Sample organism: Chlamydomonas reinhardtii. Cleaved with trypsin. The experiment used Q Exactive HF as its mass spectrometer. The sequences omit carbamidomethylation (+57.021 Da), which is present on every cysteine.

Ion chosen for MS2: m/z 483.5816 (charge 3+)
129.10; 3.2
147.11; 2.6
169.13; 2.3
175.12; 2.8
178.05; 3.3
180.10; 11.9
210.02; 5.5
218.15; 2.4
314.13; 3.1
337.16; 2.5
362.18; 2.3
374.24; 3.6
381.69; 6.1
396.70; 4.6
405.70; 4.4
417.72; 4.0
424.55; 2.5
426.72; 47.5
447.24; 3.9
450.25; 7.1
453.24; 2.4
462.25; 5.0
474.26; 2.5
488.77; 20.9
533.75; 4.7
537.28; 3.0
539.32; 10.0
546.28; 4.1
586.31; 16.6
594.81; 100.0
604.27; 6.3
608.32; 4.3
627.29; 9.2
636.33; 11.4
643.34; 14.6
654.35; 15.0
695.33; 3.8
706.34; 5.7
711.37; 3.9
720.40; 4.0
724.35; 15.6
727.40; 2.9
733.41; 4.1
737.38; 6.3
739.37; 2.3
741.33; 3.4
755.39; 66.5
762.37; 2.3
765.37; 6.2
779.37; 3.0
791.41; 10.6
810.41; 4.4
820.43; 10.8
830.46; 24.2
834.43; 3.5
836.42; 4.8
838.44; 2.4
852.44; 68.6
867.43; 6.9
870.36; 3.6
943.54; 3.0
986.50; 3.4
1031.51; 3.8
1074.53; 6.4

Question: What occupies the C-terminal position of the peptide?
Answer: That is arginine (R).

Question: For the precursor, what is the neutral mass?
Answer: 1447.723 Da, the result of (m/z minus 1.00728) times 3.

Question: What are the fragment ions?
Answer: 175.12 is y1 | 362.18 is y3-NH3 | 450.25 is y4 | 462.25 is parent-CH4SO+++ | 488.77 is y8++ | 537.28 is y9-H2O++ | 546.28 is y9++ | 594.81 is y10++ | 739.37 is int. PDREQI | 741.33 is b6-NH3 | 820.43 is y7 | 1074.53 is y9-NH3

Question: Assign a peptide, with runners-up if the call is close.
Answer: LM[Oxidation]PDREQIAGFR
Estimated probability: 0.99